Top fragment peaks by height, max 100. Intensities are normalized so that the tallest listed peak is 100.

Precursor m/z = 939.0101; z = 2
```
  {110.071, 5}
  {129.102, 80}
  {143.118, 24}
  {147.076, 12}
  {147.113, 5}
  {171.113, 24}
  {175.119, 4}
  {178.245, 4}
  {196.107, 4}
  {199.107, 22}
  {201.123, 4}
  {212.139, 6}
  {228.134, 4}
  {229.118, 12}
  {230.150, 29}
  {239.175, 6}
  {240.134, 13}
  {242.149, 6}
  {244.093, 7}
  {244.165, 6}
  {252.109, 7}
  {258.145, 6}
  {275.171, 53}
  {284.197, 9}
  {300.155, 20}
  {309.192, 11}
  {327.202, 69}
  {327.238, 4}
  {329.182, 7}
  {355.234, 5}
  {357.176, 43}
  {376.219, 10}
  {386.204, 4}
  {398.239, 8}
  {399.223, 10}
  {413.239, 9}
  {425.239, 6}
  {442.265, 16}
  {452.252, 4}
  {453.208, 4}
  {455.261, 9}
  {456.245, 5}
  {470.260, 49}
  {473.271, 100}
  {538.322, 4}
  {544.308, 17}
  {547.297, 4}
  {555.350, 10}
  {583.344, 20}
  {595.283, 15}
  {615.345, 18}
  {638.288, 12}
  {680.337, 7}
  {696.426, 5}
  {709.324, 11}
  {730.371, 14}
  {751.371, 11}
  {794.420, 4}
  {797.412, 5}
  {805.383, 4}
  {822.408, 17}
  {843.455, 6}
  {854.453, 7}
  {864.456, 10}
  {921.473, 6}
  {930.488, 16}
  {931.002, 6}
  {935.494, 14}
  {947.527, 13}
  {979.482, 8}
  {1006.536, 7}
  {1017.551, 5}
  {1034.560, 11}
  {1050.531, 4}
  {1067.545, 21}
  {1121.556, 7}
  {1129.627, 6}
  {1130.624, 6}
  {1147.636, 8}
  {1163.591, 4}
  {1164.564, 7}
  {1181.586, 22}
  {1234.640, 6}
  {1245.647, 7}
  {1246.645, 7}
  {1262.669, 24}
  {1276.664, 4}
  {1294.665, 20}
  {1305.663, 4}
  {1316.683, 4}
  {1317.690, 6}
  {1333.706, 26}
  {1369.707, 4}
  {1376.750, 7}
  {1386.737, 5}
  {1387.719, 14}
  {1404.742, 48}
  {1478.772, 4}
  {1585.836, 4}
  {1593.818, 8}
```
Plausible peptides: {"GIIDAILNHSIDAAPTKQ": 0.99}
PTMs: none; Monoisotopic mass: 1876.0054 Da; Share of listed intensity explained: 71%; Backbone bonds with an ion: 16 of 17; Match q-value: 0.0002; Source protein: Phosphoenolpyruvate carboxykinase (ATP) (pckA, A0A2D3L7E1); Cleavage: one end was not made by the enzyme
Assignments: 147.076 y1; 275.171 y2; 376.219 y3; 473.271 y4; 544.308 y5; 615.345 y6; 730.371 y7; 843.455 y8; 930.488 y9; 1067.545 y10; 1181.586 y11; 1294.665 y12; 1593.818 y15; 797.412 y15^2; 171.113 b2; 284.197 b3; 399.223 b4; 470.260 b5; 583.344 b6; 696.426 b7; 947.527 b9; 1034.560 b10; 1147.636 b11; 1262.669 b12; 1333.706 b13; 1404.742 b14; 258.145 y2-NH3; 455.261 y4-H2O; 456.245 y4-NH3; 1164.564 y11-NH3; 1276.664 y12-H2O; 452.252 b5-H2O; 1129.627 b11-H2O; 1130.624 b11-NH3; 1245.647 b12-NH3; 1316.683 b13-NH3; 1386.737 b14-H2O; 1387.719 b14-NH3; 143.118 a2; 442.265 a5; 555.350 a6; 1376.750 a14; 199.107 int PT; 201.123 int SI; 212.139 int TK-H2O; 228.134 int LN; 229.118 int ID; 230.150 int TK; 240.134 int AAP; 252.109 int NH; 300.155 int IDA; 309.192 int PTK-H2O; 327.202 int PTK; 398.239 int APTK; 413.239 int IIDA; 453.208 int HSID; 110.071 imm H; 1246.645 b12-NH3 isotope; 1317.690 b13-NH3 isotope

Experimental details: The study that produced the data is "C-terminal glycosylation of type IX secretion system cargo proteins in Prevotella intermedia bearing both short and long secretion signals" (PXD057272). The sample was prepared from Prevotella intermedia ATCC 25611 = DSM 20706. Experimental condition: strain: ATCC 25611; medium: brain-heart infusion and tryptic soy broth with hemin, vitamin K and cysteine; time: 24 h growth. Protein cleavage by trypsin. Measurements were performed with Orbitrap Fusion Lumos as the instrument.